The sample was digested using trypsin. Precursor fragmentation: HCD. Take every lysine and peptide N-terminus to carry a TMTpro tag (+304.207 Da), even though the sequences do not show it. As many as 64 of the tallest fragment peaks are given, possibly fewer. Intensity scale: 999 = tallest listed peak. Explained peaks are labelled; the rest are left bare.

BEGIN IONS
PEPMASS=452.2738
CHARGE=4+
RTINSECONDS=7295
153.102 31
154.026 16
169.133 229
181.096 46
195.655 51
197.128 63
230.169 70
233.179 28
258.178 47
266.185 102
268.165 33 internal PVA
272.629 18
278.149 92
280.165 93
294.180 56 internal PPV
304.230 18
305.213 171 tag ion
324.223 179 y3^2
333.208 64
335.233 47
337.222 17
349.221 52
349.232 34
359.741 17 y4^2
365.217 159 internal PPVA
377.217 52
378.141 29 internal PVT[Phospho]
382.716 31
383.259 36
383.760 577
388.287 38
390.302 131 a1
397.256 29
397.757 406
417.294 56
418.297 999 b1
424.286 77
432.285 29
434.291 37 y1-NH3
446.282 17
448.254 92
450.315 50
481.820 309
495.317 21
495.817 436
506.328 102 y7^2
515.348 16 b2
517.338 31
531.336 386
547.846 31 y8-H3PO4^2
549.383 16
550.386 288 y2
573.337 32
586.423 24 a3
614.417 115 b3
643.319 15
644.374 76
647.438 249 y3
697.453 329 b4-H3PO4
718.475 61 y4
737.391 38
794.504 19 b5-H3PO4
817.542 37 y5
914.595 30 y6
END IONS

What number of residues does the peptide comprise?
Peptide length = 11 residues.

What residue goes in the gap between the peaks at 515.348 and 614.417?
The match is valine (V): gap 99.069, residue mass 99.068.

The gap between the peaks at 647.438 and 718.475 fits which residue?
A gap of 71.037 fits alanine (A), residue mass 71.037.

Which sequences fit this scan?
IPVT[Phospho]PPVAPVK - secure

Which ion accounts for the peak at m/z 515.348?
m/z 515.348 = b2; the first 2 residues (IP), charge 1+.

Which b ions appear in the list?
b1, b2 and b3.

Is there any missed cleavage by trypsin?
Zero.